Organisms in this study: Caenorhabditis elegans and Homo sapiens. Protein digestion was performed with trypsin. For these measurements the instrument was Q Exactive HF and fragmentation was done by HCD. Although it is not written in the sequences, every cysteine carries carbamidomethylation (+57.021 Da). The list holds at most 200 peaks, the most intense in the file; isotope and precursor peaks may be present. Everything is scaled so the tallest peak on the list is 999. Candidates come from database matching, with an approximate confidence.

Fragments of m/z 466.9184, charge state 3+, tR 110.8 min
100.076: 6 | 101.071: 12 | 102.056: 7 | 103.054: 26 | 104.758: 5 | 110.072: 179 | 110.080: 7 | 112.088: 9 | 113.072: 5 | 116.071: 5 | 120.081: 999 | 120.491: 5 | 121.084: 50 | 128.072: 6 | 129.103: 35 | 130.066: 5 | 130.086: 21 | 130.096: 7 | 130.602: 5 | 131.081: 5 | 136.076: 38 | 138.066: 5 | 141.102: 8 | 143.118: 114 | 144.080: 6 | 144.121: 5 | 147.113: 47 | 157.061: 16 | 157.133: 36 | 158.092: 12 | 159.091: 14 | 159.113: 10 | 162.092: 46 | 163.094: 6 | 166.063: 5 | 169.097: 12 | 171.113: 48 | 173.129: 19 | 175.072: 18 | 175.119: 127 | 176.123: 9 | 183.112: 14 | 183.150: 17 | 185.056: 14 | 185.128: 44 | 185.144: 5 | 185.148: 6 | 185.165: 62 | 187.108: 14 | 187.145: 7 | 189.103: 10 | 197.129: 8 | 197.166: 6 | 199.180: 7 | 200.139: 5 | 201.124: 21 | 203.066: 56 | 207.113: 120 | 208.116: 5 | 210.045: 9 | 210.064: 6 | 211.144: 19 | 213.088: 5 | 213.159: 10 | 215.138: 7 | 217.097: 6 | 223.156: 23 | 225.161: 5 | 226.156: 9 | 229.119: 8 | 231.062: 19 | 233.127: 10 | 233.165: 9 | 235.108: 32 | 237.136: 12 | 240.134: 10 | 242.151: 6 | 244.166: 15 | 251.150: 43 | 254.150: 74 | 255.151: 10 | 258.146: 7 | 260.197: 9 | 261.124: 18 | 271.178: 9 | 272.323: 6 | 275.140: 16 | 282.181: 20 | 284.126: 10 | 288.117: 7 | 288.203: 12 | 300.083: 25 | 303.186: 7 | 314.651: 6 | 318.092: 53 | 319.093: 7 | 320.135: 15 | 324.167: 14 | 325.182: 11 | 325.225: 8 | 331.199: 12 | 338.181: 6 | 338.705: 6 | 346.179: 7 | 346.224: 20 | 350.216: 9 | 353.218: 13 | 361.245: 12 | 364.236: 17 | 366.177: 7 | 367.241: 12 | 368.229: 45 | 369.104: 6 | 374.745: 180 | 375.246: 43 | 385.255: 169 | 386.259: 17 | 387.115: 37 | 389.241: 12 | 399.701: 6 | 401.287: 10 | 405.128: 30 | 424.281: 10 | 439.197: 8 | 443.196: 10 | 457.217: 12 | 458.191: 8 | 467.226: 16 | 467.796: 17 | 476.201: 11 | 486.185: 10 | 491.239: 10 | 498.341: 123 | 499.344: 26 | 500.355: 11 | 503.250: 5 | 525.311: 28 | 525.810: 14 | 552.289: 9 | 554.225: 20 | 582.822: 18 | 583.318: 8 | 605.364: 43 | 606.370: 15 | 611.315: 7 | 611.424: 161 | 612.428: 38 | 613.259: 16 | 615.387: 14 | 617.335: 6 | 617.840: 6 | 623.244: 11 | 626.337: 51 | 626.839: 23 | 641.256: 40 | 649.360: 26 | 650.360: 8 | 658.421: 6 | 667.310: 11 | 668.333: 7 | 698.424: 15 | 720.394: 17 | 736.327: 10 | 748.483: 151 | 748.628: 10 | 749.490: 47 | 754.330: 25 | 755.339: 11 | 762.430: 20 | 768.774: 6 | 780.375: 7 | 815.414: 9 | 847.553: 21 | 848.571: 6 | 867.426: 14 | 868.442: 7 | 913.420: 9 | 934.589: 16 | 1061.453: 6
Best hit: FSDDSVHLIPLR (high)
PTMs: none; Precursor error: +2.2 ppm; Intensity explained: 64%; Backbone bonds with an ion: 11 of 11; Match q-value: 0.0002; Protein: Chromobox protein homolog hpl-1 (hpl-1, G5EET5); Location: 141-152; Protein's organism: Caenorhabditis elegans; Residues the ladder does not order: none
Fragment assignments: imm F at 120.081, y6++ at 374.745, imm H at 110.072, y3+ at 385.255, y5+ at 611.424, y6+ at 748.483, y1+ at 175.119, y4+ at 498.341, a2+ at 207.113, int(SD) at 203.066, int(SDD) at 318.092, y11++ at 626.337, imm F iso1 at 121.084, y6+ iso1 at 749.490, y3-NH3+ at 368.229, int(HL) at 251.150, y6++ iso1 at 375.246, y5+ iso1 at 612.428, b2+ at 235.108, int(SDDS) at 405.128, y9++ at 525.311, y4+ iso1 at 499.344, int(SDD-H2O) at 300.083, int(HL-CO) at 223.156, y11++ iso1 at 626.839, y7+ at 847.553, int(IP) at 211.144, int(DD) at 231.062, y10++ at 582.822, int(SD-CO) at 175.072, int(HLI) at 364.236, y3+ iso1 at 386.259, int(IP-CO) at 183.150, y8+ at 934.589, int(SV) at 187.108, int(SD-H2O) at 185.056, int(SVH) at 324.167, y9++ iso1 at 525.810, y2+ at 288.203, int(VH) at 237.136, int(SV-H2O) at 169.097, y1-NH3+ at 158.092, int(SV-CO) at 159.113, y7++ at 424.281, int(VHL) at 350.216, imm R-NH3 at 112.088, y1+ iso1 at 176.123, y2-NH3+ at 271.178, int(DSVH) at 439.197, int(SDD) iso1 at 319.093, b2-H2O+ at 217.097, y11-H2O++ at 617.335, y11-H2O++ iso1 at 617.840, a2+ iso1 at 208.116